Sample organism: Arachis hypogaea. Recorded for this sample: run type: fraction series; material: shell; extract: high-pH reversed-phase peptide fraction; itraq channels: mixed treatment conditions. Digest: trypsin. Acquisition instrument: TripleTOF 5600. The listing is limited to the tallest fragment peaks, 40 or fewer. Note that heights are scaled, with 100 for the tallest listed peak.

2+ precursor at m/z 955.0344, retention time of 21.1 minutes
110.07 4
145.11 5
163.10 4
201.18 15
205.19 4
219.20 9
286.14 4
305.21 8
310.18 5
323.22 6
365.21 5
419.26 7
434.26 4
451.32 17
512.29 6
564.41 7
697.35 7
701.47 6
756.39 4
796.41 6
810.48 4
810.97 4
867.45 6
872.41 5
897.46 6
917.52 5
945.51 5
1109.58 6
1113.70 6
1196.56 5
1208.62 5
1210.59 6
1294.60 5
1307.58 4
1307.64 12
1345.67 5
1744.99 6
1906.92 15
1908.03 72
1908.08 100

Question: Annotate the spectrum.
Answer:
- 451.32: y1 +K(+304.21)
- 564.41: y2 +I
- 701.47: y3 +H
- 1113.70: y7
- 419.26: b1 +(+304.21)-N
- 697.35: b3 +YD
- 796.41: b4 +V
- 867.45: b5 +A
- 1109.58: b7 +LE
- 1208.62: b8 +V
- 1345.67: b9 +H
- 305.21: cleaved tag

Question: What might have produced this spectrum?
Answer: {"(+304.21)-NYDVALEVHIK(+304.21)": 0.99}

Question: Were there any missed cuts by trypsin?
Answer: Zero missed sites.

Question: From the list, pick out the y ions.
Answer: y1, y2, y3 and y7.

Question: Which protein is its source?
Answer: fumarylacetoacetase (Ahy_B04g069550, A0A444ZCX7), residues 383 to 393; number of other genes with the same peptide: 1.